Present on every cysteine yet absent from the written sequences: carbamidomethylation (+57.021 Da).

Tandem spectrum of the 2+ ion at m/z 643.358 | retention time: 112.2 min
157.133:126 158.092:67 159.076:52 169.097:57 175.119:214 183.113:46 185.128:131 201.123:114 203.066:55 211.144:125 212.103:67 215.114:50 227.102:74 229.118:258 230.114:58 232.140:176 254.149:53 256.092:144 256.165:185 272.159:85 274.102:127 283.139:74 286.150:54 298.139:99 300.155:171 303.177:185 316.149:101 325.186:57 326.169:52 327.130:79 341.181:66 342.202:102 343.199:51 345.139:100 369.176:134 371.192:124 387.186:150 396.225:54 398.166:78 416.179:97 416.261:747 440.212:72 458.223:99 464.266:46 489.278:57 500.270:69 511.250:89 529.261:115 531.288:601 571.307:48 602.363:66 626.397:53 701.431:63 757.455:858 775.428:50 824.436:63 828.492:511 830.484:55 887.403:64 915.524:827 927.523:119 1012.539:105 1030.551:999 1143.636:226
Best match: AALDSALLDLAGR
How sure: near certain
Share of listed intensity explained: 80%; Protein: Muconate cycloisomerase I (catB, Q5LM96); Residues: 107-119; Protein's organism: Ruegeria pomeroyi; Observed mass: 1284.701 Da
Peak annotations:
mz,ion
157.133,internal-AL-CO
158.092,y1-NH3
159.076,internal-SA
175.119,y1
185.128,internal-AL
201.123,internal-LD-CO
203.066,internal-DS
215.114,y2-NH3
229.118,internal-LD
232.140,y2
254.149,internal-SAL-H2O
256.092,internal-DSA-H2O
256.165,b3
272.159,internal-SAL
274.102,internal-DSA
286.150,y3-NH3
298.139,internal-LDS-H2O
300.155,internal-ALD
303.177,y3
316.149,internal-LDS
342.202,internal-LLD
343.199,a4
371.192,b4
387.186,internal-ALDS
416.261,y4
440.212,b5-H2O
458.223,b5
511.250,b6-H2O
529.261,b6
531.288,y5
757.455,y7
828.492,y8
915.524,y9
1012.539,y10-H2O
1030.551,y10
1143.636,y11

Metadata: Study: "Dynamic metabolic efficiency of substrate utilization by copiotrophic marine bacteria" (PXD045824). The study covers Alteromonas macleodii and Ruegeria pomeroyi DSS-3. The sample: strain: DSS-3; material: cells; medium: acetate. The protein sample was treated with trypsin for digestion. Acquisition instrument: Orbitrap Fusion.